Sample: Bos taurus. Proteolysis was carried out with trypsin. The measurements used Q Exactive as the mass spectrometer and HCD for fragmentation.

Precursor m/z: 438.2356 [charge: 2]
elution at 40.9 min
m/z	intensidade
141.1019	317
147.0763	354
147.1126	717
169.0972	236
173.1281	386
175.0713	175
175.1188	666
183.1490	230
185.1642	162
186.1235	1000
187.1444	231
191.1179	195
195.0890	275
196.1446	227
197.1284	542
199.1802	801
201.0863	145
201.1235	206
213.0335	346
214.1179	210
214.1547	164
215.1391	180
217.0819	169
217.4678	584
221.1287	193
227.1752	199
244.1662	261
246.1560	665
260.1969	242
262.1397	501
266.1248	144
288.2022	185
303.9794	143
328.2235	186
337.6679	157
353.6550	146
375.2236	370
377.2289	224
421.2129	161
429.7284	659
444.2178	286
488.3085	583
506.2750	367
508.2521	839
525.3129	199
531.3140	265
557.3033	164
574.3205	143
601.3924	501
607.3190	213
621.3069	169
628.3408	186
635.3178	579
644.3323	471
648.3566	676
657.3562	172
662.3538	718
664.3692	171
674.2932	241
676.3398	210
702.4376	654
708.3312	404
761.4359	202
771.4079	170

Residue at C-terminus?
K, that is, lysine.

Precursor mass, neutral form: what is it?
The m/z less the proton mass (1.00728), all multiplied by 2, is 874.457 Da.

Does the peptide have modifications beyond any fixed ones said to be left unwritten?
None to report.

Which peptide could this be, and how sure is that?
NVMAEALK
P(correct): 98%

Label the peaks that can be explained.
[(147.1126, "y1+"), (260.1969, "y2+"), (531.3140, "y5+"), (662.3538, "y6+"), (214.1179, "b2+"), (186.1235, "a2+")]
Looks chimeric with: HGLEAVSIM(ox)DAR (3+, m/z 438.89): y1+ 175.1188, b2+ 195.0890, y2+ 246.1560, b5+ 508.2521, b6+ 607.3190, y5+ 621.3069, y6+ 708.3312